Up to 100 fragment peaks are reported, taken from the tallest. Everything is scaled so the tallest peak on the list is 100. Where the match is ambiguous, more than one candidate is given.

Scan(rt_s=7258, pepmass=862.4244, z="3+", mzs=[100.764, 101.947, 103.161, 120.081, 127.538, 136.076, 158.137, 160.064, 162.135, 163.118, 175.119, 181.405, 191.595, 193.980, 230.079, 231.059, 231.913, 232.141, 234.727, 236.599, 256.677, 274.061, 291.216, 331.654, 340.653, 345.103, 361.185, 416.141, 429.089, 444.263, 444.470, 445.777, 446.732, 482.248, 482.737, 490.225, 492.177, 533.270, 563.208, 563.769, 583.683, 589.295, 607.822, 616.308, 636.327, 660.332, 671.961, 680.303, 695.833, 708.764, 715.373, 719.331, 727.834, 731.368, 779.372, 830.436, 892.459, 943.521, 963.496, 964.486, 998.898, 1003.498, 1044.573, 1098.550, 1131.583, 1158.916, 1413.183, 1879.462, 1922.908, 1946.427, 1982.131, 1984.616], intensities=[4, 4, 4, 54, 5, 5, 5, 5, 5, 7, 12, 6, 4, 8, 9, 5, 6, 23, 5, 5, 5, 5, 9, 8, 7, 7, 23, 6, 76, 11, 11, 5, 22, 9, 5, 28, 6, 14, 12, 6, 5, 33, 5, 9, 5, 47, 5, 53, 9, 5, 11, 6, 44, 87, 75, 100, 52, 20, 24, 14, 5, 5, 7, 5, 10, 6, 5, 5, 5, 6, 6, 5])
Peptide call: [iTRAQ4plex]-TASEM[Oxidation]VLADDNFSTIVAAVEEGR
Probability: 0.99
Elemental formula: C106[13C]3H177N28[15N]O41S; Monoisotopic mass: 2584.2448 Da; Error: +2.5 ppm; Order not fixed by the main ion series: T1-E4, D9-S13
Peak annotations:
* 120.081 = imm F
* 175.119 = y_1
* 230.079 = int DN
* 232.141 = y_2
* 345.103 = int DDN
* 361.185 = y_3
* 416.141 = int ADDN
* 490.225 = y_4
* 533.270 = b_4
* 589.295 = y_5
* 616.308 = b_5-CH4SO
* 660.332 = y_6
* 680.303 = b_5
* 715.373 = b_6-CH4SO
* 731.368 = y_7
* 779.372 = b_6
* 830.436 = y_8
* 892.459 = b_7
* 943.521 = y_9
* 963.496 = b_8
* 1044.573 = y_10

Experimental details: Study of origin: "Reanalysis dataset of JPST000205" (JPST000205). The sample is from Homo sapiens. The sample: strain: HCT116; material: cells; health: colorectal cancer; itraq mix: metastatic clone (116, 117) vs non-metastatic parent clone (114, 115). Proteolysis: trypsin. Instrument used: LTQ Orbitrap Velos.